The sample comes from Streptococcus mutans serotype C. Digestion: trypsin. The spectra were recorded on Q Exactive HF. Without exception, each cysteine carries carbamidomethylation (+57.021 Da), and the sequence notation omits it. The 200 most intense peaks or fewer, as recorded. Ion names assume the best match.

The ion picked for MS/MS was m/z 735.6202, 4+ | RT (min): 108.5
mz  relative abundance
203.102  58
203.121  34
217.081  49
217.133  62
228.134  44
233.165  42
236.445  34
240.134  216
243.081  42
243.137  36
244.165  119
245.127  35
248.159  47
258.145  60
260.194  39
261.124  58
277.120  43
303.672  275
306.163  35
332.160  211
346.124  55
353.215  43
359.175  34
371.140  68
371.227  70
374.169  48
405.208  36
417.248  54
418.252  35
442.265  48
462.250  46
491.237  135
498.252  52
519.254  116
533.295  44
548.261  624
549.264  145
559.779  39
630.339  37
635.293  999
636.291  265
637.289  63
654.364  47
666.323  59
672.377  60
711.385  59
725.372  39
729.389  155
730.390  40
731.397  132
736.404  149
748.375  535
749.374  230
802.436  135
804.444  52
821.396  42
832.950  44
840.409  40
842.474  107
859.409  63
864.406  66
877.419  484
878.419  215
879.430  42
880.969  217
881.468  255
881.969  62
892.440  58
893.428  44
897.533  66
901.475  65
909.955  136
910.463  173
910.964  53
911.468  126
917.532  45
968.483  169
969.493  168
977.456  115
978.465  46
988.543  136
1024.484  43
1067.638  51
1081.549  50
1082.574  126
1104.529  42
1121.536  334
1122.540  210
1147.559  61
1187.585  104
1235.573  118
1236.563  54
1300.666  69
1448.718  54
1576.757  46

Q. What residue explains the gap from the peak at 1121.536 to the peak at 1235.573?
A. The peaks are 114.037 apart, matching asparagine (N) with residue mass 114.043.

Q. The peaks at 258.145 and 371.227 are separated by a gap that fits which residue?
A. Difference 113.082, in line with leucine or isoleucine (L/I) (residue mass 113.084).

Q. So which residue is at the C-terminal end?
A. Arginine (R)

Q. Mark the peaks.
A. 217.081 -> internal SE, 217.133 -> internal PF-CO, 240.134 -> b2-H2O, 245.127 -> internal PF, 258.145 -> b2, 306.163 -> y2, 346.124 -> internal SEE, 353.215 -> b3-H2O, 359.175 -> internal AMVG, 371.227 -> b3, 374.169 -> internal PFE, 442.265 -> b4, 491.237 -> y4, 498.252 -> y13^3+, 519.254 -> internal FEKN, 548.261 -> y5, 549.264 -> y5 M+1, 635.293 -> y6, 636.291 -> y6 M+1, 637.289 -> y6 M+2, 654.364 -> b6-H2O, 672.377 -> b6, 711.385 -> b7-H2O, 729.389 -> b7, 730.390 -> b7 M+1, 748.375 -> y7, 749.374 -> y7 M+1, 842.474 -> b8, 859.409 -> y8-H2O, 877.419 -> y8, 878.419 -> y8 M+1, 879.430 -> y8 M+2, 909.955 -> b16^2+, 910.463 -> b16^2+ M+1, 910.964 -> b16^2+ M+2, 1024.484 -> y9, 1104.529 -> y10-NH3, 1121.536 -> y10, 1122.540 -> y10 M+1, 1187.585 -> b11, 1235.573 -> y11, 1300.666 -> b12, 1576.757 -> b14

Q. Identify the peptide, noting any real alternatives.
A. EKLAMVGISEELFEKNPFELSGGQMR
Reliability: 0.99
Alternatives: -

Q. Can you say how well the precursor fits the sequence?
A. The calculated value is m/z 735.6215, and the resulting error is -1.8 ppm.

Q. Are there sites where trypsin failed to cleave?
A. 2: after K2 and K15.

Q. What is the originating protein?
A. Energy-coupling factor transporter ATP-binding protein EcfA2 (ecfA2, Q8DRS0), residues 127 to 152.